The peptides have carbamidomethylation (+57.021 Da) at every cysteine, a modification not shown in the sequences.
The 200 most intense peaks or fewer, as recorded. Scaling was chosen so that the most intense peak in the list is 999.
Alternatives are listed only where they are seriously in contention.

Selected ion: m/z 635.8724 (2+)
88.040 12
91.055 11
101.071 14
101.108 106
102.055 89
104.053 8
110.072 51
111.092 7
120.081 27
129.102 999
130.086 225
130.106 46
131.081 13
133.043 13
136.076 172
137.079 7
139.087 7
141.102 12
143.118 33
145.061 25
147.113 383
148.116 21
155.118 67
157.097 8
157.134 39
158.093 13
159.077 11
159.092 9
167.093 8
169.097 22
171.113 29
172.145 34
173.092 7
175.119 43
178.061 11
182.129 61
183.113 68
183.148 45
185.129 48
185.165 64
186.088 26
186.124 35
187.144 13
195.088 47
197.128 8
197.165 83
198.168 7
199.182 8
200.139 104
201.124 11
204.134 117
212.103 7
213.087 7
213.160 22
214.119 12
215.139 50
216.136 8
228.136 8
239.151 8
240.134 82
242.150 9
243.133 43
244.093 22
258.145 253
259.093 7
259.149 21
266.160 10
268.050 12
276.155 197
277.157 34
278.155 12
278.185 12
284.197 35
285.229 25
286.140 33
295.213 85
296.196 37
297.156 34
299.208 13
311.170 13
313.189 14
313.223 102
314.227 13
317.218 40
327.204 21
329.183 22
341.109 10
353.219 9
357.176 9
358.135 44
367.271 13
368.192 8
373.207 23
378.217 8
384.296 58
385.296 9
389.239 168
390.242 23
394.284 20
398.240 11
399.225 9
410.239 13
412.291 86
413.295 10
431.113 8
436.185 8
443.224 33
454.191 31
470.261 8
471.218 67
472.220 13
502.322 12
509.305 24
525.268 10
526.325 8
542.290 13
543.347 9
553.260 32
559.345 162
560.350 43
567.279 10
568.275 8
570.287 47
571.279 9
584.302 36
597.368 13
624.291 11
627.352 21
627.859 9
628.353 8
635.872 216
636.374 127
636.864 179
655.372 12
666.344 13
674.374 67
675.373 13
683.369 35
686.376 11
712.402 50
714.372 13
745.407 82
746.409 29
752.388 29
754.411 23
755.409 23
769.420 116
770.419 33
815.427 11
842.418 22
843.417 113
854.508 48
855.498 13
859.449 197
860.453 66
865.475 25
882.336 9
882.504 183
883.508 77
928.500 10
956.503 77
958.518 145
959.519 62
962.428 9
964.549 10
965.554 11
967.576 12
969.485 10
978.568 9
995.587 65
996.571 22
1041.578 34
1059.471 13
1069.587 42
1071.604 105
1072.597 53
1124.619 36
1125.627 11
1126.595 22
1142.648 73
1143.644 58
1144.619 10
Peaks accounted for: 147.113: y_1 +K, 276.155: y_2 +E, 389.239: y_3 +I, 502.322: y_4 +I, 559.345: y_5 +G, 674.374: y_6 +D, 745.407: y_7 +A, 373.207: y_7^2, 859.449: y_8 +N, 958.518: y_9 +V, 1071.604: y_10 +L, 1142.648: y_11 +A, 200.139: b_2 +KA, 313.223: b_3 +L, 412.291: b_4 +V, 597.368: b_6 +NA, 712.402: b_7 +D, 769.420: b_8 +G, 882.504: b_9 +I, 995.587: b_10 +I, 129.102: y_1-H2O, 130.086: y_1-NH3, 258.145: y_2-H2O, 842.418: y_8-NH3, 182.129: b_2-H2O, 183.113: b_2-NH3, 295.213: b_3-H2O, 296.196: b_3-NH3, 394.284: b_4-H2O, 509.305: b_5-NH3, 752.388: b_8-NH3, 865.475: b_9-NH3, 978.568: b_10-NH3, 101.108: a_1, 172.145: a_2, 285.229: a_3, 384.296: a_4, 854.508: a_9, 635.872: prec^2, 143.118: int GI-CO, 157.134: int AL-CO, 158.093: int NA-CO, 171.113: int GI, 185.129: int AL, 185.165: int LV-CO, 186.088: int NA, 186.124: int VN-CO, 213.160: int LV, 214.119: int VN, 215.139: int IE-CO, 243.133: int IE, 244.093: int ADG, 284.197: int ALV, 286.140: int DGI, 327.204: int LVN, 357.176: int ADGI, 358.135: int NADG, 398.240: int ALVN, 399.225: int DGII, 88.040: immonium D, 102.055: immonium E, 130.106: y_1-H2O+i, 148.116: y_1+i, 259.149: y_2-H2O+i, 277.157: y_2+i, 314.227: b_3+i, 385.296: a_4+i, 390.242: y_3+i, 413.295: b_4+i, 560.350: y_5+i, 636.374: prec^2+i, 675.373: y_6+i, 746.409: y_7+i, 770.419: b_8+i, 860.453: y_8+i, 883.508: b_9+i, 959.519: y_9+i, 1143.644: y_11+i
Proposed peptide: KALVNADGIIEK
Match probability: 99%
Chemical formula: C56H99N15O18
Calculated monoisotopic mass: 1269.7293 Da
Precursor error: +0.8 ppm
Cleavages seen: 11 of 11
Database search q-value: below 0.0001

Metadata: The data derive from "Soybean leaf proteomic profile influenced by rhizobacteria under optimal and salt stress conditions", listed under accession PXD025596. The material is from Glycine max. Proteolysis was carried out with trypsin. Acquired on Q Exactive HF.